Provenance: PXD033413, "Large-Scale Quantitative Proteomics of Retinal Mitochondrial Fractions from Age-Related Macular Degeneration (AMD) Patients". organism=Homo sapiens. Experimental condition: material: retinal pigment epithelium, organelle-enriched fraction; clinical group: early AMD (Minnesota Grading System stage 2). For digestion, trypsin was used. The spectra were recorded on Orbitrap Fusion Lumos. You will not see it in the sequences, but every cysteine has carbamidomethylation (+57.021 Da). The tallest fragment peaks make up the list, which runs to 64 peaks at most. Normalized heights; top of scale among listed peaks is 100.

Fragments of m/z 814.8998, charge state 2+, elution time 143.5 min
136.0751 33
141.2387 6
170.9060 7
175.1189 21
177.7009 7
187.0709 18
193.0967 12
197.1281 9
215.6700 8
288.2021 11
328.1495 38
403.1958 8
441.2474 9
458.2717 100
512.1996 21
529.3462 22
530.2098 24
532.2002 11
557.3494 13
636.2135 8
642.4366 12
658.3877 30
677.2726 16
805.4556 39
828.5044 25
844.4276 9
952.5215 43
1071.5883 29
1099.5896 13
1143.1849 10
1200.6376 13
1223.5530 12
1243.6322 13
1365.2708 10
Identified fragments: 175.1189 -> y1 | 458.2717 -> y4 | 658.3877 -> y6 | 805.4556 -> y7 | 952.5215 -> y8 | 1099.5896 -> y9 | 328.1495 -> b3 | 530.2098 -> b5 | 677.2726 -> b6 | 441.2474 -> y4-NH3 | 512.1996 -> b5-H2O | 187.0709 -> int(GE) | 197.1281 -> int(VP)
Best match: [+27.9949]-IGESDFFFTVPVSR
Estimated probability: 90%
Alternative assignments: none found
Modifications: formylation on the N-terminus | Formula: C76H109N17O23 | Precursor mass error: -1.9 ppm | Cleavages seen: 7 of 13 | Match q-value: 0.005 | Protein's organism: Homo sapiens | Order not shown by the fragments: I1-E3, S4-D5, T9-V10, P11-S13